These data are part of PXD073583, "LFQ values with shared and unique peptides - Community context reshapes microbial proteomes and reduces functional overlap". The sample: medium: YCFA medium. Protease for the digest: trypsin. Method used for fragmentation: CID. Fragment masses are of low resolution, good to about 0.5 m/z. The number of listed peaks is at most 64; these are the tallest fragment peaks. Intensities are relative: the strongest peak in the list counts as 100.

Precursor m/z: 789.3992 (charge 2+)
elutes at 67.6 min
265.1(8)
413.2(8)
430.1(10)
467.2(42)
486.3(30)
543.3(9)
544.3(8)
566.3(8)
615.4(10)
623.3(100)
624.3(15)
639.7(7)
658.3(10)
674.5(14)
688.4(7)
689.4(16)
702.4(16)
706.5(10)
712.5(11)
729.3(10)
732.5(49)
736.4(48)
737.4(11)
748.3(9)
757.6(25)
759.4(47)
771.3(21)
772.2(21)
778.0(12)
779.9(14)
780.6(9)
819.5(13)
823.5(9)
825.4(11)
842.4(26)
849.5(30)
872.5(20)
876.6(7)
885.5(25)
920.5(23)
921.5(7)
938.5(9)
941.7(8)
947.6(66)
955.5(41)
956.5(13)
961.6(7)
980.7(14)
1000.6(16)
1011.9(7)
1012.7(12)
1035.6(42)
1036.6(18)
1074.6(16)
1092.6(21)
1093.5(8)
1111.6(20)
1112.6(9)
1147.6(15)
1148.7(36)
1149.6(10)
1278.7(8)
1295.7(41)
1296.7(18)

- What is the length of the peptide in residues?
  Number of residues: 14.

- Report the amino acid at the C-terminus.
  Arginine, written R.

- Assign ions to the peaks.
  y3+	467.2
y4+	566.3
y5+	623.3
y6+	736.4
y7+	849.5
y8+	920.5
y9+	1035.6
y10+	1148.7
y11+	1295.7
y13++	732.5
b4+	430.1
b5+	543.3
b6+	658.3
b7+	729.3
b8+	842.4
b9+	955.5
b11+	1111.6
y11-NH3+	1278.7
b3-H2O+	265.1
b4-NH3+	413.2
b8-NH3+	825.4
b9-NH3+	938.5
precursor-H2O++	780.6
y5+ isotope	624.3
y6+ isotope	737.4
y8+ isotope	921.5
b9+ isotope	956.5
y9+ isotope	1036.6
b11+ isotope	1112.6
y10+ isotope	1149.6
y11+ isotope	1296.7

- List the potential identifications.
  * NPAM[Oxidation]LDALIGVYER (very high, 99%)